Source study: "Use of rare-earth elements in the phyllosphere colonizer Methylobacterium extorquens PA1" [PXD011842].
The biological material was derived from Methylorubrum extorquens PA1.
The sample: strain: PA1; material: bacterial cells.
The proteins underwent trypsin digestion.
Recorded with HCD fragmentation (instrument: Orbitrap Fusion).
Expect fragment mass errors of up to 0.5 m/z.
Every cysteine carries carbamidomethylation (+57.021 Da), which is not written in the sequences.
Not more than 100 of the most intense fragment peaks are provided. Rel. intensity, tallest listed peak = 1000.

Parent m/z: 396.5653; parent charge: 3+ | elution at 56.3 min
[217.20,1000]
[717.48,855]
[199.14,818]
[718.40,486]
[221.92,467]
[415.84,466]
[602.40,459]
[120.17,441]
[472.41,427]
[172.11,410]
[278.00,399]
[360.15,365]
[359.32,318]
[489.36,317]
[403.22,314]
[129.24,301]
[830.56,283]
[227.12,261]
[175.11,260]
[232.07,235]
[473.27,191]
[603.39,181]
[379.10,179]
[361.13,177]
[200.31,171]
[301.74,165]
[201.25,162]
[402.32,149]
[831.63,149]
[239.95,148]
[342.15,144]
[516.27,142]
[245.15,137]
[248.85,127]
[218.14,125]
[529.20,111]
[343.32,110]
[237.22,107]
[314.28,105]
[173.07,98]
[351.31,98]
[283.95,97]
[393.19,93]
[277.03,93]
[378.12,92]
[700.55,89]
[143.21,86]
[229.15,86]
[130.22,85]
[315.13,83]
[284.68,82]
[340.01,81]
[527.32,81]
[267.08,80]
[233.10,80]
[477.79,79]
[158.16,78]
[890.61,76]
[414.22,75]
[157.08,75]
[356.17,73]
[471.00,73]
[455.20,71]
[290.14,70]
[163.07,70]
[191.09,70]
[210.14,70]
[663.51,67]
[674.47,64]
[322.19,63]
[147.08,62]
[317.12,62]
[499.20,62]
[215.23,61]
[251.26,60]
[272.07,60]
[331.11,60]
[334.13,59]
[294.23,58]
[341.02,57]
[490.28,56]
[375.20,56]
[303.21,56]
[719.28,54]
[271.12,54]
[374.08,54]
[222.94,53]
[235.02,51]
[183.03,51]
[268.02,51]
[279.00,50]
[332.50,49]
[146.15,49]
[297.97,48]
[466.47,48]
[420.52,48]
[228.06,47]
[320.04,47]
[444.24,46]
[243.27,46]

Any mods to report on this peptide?
Nope.

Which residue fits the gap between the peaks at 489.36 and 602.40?
The gap comes to 113.04. The residue that fits is leucine or isoleucine (L/I), residue mass 113.08.

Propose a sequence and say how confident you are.
MLLIDLEKGR (prob. 99%)

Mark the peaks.
175.11 is y1+; 232.07 is y2+; 360.15 is y3+; 489.36 is y4+; 602.40 is y5+; 301.74 is y5++; 717.48 is y6+; 359.32 is y6++; 830.56 is y7+; 415.84 is y7++; 472.41 is y8++; 529.20 is y9++; 245.15 is b2+; 158.16 is y1-NH3+; 227.12 is b2-H2O+; 284.68 is b5-H2O++; 217.20 is a2+; 490.28 is y4+ M+1; 603.39 is y5+ M+1; 718.40 is y6+ M+1; 831.63 is y7+ M+1

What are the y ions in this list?
y1, y2, y3, y4, y5, y6, y7, y8 and y9.

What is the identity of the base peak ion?
m/z 217.20 is labelled a2+, which refers to the first 2 residues (ML), charge 1+, minus CO.